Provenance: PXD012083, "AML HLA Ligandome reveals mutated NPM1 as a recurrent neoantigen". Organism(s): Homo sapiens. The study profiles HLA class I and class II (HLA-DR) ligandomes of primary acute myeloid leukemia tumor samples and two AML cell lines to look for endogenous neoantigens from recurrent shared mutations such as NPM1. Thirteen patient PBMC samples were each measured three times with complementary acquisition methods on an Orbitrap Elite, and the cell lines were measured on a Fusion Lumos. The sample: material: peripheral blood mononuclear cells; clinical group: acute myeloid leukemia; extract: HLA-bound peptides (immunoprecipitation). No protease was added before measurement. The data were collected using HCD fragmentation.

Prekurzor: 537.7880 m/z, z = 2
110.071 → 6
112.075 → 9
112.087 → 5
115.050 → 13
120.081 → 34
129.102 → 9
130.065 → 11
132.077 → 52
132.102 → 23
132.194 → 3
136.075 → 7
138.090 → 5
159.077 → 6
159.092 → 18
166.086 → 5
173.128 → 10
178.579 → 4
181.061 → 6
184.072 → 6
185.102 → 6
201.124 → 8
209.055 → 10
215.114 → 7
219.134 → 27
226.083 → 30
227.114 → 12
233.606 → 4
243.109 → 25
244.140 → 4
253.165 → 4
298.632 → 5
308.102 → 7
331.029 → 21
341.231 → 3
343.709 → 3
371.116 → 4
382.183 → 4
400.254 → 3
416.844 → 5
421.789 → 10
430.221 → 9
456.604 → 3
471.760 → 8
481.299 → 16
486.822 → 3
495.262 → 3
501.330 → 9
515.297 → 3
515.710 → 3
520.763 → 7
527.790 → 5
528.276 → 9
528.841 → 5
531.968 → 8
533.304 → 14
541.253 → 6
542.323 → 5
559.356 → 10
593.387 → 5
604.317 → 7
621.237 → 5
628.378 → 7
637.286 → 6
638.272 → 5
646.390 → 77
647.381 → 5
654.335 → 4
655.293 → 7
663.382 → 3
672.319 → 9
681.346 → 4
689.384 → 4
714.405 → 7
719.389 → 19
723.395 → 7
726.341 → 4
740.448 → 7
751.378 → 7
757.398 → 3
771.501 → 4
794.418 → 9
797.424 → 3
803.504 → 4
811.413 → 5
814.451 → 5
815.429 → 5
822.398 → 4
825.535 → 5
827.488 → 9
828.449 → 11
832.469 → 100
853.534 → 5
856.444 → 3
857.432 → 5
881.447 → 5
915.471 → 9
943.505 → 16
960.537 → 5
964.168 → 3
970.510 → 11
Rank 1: NQWSRIASL
ID confidence: 99%
Alternatives: none in contention
Chemical formula: C47H75N15O14
Theoretical neutral mass: 1073.5618 Da
Cleavages seen: 6 of 8
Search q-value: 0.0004
Taxon: Homo sapiens
Neutral mass: 1073.561 Da
Annotation: immonium R-NH3 at 112.087, y1 at 132.102, internal-AS at 159.077, immonium W at 159.092, y2-H2O at 201.124, a2 at 215.114, y2 at 219.134, b2-NH3 at 226.083, b2 at 243.109, internal-SR at 244.140, internal-RIA at 341.231, internal-WSR at 430.221, y8-H2O²⁺ at 471.760, y5 at 559.356, y6-H2O at 628.378, y6 at 646.390, b5-NH3 at 655.293, b5 at 672.319, y7-H2O at 814.451, a7 at 828.449, y7 at 832.469, b7 at 856.444, y8-NH3 at 943.505